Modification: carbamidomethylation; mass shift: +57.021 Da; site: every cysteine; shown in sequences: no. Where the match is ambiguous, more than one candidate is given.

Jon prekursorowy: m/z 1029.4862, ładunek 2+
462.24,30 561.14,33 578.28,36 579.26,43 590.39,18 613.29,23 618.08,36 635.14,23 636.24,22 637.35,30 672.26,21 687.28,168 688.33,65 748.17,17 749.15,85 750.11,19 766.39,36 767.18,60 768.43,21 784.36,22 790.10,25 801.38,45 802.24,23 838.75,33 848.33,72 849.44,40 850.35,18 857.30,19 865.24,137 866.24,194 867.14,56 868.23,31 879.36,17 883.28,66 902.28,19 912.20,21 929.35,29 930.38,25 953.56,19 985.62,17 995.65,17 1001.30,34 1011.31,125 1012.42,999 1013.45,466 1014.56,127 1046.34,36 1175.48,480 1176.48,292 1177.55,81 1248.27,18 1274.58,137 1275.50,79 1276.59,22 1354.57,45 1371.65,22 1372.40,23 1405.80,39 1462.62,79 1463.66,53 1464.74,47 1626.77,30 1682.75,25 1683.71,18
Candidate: GNGFGYGMVYPNNPQSVTR, near certain
Modifications: none
Theoretical neutral mass: 2056.9425 Da
Precursor mass error: +7.4 ppm
Share of listed intensity explained: 72%
Cleavages seen: 8 of 18
From protein: DNA-cytosine methyltransferase (dcm, P0AEE0)
Species: Escherichia coli
Precursor neutral mass: 2056.958 Da
Residues whose order the peaks leave open: G1-F4, G5-Y6, G7-M8, P11-N12, P14-Q15, S16-R19
Fragment assignments: 462.24: y4, 687.28: y6 +PQ, 801.38: y7 +N, 1012.42: y9 +PN, 1175.48: y10 +Y, 1274.58: y11 +V, 1462.62: y13 +GM, 1682.75: y15 +GY, 883.28: b9, 1046.34: b10 +Y, 578.28: b6-H2O, 635.14: b7-H2O, 767.18: b8-NH3, 865.24: b9-H2O, 866.24: b9-NH3, 1354.57: b13-NH3, 688.33: y6 M+1, 802.24: y7 M+1, 867.14: b9-NH3 M+1, 1013.45: y9 M+1, 1176.48: y10 M+1, 1275.50: y11 M+1, 1463.66: y13 M+1

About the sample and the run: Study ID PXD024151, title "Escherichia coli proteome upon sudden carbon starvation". This sample is of Escherichia coli origin. Sample details: material: cells. The sample was digested using trypsin. Spectra from LTQ Orbitrap Elite, fragmentation method CID. Fragments were measured at unit resolution, so match them within 0.5 m/z.